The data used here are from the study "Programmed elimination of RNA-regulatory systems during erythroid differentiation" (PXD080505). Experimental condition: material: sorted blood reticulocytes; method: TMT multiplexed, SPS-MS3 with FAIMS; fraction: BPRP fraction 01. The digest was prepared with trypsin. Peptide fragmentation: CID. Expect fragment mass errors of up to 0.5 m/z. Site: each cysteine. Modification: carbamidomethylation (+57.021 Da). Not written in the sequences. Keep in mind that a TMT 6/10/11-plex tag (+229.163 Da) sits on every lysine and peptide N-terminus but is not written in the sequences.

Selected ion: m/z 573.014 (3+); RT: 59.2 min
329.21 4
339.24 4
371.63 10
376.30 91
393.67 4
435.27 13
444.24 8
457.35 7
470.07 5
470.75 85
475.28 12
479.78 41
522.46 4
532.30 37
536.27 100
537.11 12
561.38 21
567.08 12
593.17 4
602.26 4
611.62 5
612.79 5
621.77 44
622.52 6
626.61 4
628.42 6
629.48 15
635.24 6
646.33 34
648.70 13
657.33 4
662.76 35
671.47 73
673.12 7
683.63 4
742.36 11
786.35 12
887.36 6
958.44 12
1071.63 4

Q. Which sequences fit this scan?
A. SDQIITAINGVK, very high, 99%

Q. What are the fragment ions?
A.
376.30 y1
435.27 b6-18^2+
444.24 b6^2+
470.75 b7-18^2+
475.28 y2
479.78 b7^2+
532.30 y3
536.27 b8^2+
567.08 prec-18^3+
593.17 b9^2+
621.77 b10^2+
646.33 y4
671.47 b11^2+
742.36 y5-17
786.35 b5
887.36 b6
958.44 b7
1071.63 b8

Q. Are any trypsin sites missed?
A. The peptide contains none.

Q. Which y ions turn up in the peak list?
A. y1, y2, y3 and y4.

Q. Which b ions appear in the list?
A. b5, b6, b7, b8, b9, b10 and b11.

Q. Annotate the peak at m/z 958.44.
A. Identity of m/z 958.44: b7 - the first 7 residues (SDQIITA), charge 1+.